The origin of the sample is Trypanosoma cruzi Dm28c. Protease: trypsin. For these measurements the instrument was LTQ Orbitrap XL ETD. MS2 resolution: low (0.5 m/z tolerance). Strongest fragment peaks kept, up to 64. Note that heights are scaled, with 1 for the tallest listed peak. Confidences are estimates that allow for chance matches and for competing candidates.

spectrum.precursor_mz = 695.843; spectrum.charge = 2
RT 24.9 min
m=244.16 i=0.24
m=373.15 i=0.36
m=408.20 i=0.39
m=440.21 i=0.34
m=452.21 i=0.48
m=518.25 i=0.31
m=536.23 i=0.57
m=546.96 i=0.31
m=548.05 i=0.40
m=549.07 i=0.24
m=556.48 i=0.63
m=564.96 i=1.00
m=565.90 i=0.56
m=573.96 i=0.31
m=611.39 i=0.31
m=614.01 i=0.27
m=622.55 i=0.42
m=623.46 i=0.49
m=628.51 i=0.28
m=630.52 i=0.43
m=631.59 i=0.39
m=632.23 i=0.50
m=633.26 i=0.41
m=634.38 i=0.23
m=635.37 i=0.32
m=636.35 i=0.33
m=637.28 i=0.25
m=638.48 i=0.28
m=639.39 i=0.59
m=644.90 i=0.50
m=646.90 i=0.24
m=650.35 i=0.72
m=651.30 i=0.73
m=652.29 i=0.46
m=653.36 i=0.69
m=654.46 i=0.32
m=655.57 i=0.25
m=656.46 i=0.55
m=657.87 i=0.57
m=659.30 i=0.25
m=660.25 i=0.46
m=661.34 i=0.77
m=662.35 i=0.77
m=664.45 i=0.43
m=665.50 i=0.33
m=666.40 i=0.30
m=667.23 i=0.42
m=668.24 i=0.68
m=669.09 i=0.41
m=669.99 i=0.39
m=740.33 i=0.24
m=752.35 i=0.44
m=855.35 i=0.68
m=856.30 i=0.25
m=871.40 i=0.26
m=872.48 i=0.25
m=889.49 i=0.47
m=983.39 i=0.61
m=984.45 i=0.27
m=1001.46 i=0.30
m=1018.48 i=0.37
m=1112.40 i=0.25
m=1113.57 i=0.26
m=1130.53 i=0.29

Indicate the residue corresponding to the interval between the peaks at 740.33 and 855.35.
Between the peaks lies a gap of 115.02, matching aspartate (D), for which the residue mass is 115.03.

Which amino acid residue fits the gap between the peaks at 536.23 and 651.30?
Observed 115.07, residue mass 115.03, matched to aspartate (D).

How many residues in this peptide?
Length: 11 residues.

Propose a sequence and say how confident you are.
{"MIQEHTDKFNK": 0.99}

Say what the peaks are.
244.16 [y2-NH3]; 373.15 [b3]; 408.20 [y3]; 518.25 [y4-H2O]; 536.23 [y4]; 573.96 [y9++]; 630.52 [y10++]; 651.30 [y5]; 740.33 [b6]; 752.35 [y6]; 855.35 [b7]; 856.30 [b7 iso1]; 871.40 [y7-H2O]; 889.49 [y7]; 983.39 [b8]; 984.45 [b8 iso1]; 1018.48 [y8]; 1112.40 [b9-H2O]; 1130.53 [b9]